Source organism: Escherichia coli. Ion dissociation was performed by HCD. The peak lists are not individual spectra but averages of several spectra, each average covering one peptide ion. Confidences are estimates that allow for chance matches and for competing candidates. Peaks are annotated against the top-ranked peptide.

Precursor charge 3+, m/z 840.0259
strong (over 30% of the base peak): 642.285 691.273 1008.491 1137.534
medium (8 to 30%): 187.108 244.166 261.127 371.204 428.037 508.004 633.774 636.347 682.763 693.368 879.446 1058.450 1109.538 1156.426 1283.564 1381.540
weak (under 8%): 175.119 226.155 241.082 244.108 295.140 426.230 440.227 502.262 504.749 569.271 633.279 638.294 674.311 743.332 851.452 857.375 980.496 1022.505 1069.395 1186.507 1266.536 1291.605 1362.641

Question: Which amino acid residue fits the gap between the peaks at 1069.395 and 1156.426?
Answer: The gap amounts to 87.031; the matching residue is serine (S) at residue mass 87.032.

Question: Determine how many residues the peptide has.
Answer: Residue count: 24.

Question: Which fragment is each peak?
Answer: 187.108: a2 | 226.155: y2-H2O | 244.108: internal GW | 244.166: y2 | 371.204: b3 | 440.227: b8++ | 502.262: y5 | 504.749: b9++ | 569.271: b10++ | 636.347: b6 | 638.294: internal PPAGWE | 642.285: y14-H3PO4++ | 674.311: y7 | 682.763: y14-NH3++ | 691.273: y14++ | 693.368: b7 | 743.332: y8-H3PO4 | 851.452: a8 | 857.375: y9-H3PO4 | 879.446: b8 | 980.496: a9 | 1008.491: b9 | 1058.450: y11-H3PO4 | 1069.395: y10 | 1109.538: a10 | 1137.534: b10 | 1156.426: y11 | 1283.564: y14-H3PO4 | 1291.605: b12 | 1362.641: b13 | 1381.540: y14

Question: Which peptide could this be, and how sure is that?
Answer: DVRPPAGWEEPGASNNS[+79.9663]GDNGSPK (90%); alternatively DVRPPAGWEEPGASNNSGDNGS[+79.9663]PK (5%)
Localization is not certain.

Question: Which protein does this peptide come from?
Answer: ATP-dependent zinc metalloprotease FtsH (ftsH, P0AAI3), residues 597 to 620.

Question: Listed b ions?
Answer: b3, b6, b7, b8, b9, b10, b12 and b13.

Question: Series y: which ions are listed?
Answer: y2, y5, y7, y10, y11 and y14.